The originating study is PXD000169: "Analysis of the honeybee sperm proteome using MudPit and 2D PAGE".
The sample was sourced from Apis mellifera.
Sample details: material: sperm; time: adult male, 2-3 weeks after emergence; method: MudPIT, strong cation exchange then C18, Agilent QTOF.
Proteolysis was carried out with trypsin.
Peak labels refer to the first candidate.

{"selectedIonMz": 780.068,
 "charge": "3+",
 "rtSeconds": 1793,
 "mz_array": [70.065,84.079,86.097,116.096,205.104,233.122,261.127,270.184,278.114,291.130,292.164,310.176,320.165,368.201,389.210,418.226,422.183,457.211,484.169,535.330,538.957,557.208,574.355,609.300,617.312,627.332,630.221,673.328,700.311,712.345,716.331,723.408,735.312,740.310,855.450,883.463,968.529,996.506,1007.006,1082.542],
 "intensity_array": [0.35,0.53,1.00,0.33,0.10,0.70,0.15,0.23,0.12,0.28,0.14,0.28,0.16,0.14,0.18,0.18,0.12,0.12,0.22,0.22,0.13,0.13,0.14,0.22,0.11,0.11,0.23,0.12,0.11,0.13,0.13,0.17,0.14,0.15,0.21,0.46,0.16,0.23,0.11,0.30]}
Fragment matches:
310.176 → y2+
627.332 → y5+
968.529 → y9+
1082.542 → y10+
292.164 → b2+
883.463 → b7+
996.506 → b8+
855.450 → a7+
389.210 → int AAVF
70.065 → imm. P
84.079 → imm. K-NH3
86.097 → imm. L/I
Candidate sequences: {"KYDLSYLIPYNGNVAAVFYK": "90%"}
Modified residues: none
Elemental formula: C113H164N24O30
Backbone bonds with an ion: 7 of 19
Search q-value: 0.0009
From protein: Multiple inositol polyphosphate phosphatase 1 (100578307, A0A7M7G9X0)
Location: 377-396
Order not fixed by the main ion series: K1-Y2, D3-L7, P9-Y10, G12-A15, A16-F18, Y19-K20